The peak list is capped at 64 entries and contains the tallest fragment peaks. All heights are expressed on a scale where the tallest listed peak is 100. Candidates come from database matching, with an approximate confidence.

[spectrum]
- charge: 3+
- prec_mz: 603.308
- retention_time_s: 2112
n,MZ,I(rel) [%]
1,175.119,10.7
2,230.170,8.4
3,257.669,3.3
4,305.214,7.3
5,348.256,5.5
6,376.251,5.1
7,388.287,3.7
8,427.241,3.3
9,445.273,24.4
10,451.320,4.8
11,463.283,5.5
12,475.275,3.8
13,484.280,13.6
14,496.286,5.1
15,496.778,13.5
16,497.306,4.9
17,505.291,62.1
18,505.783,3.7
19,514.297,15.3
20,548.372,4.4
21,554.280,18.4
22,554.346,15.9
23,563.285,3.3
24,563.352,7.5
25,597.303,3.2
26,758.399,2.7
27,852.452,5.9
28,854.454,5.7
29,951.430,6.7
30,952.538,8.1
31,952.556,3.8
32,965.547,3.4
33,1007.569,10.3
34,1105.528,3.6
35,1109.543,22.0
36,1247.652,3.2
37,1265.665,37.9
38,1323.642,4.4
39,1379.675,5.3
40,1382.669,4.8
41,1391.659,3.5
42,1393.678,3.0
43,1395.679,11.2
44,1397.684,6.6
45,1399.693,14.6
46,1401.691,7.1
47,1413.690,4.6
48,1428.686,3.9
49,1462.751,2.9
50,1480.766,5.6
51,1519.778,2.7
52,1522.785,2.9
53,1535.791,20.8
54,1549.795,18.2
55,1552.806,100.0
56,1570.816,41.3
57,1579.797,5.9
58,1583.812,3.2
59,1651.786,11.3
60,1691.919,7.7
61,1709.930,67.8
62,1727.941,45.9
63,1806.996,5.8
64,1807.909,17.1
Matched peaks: 175.12 (y1 +R), 952.54 (y5), 1265.67 (y8 +PSE), 376.25 (b1 +[TMTpro]-A), 1247.65 (y8-H2O), 445.27 (b2-H3PO4), 758.40 (b5-H3PO4), 1535.79 (b9-H3PO4), 348.26 (a1), 597.30 (p-H2O+++), 1807.91 (p), 305.21 (intact tag)
Sequence: [TMTpro]-AS[Phospho]PSESEK[TMTpro]ER
How sure: 75%
Close rivals: [TMTpro]-ASPS[Phospho]ESEK[TMTpro]ER, 15%
From protein: Homeobox protein Hox-C10 (Hoxc10, P31257) | Observed mass: 1806.902 Da

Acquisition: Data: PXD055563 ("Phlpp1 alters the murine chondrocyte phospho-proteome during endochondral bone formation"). Source species: Mus musculus. Sample details: material: chondrocytes; extract: phosphopeptide enriched (Fe-NTA); fraction: 11. The proteins had been digested by trypsin. Spectra were acquired on Orbitrap Fusion Lumos.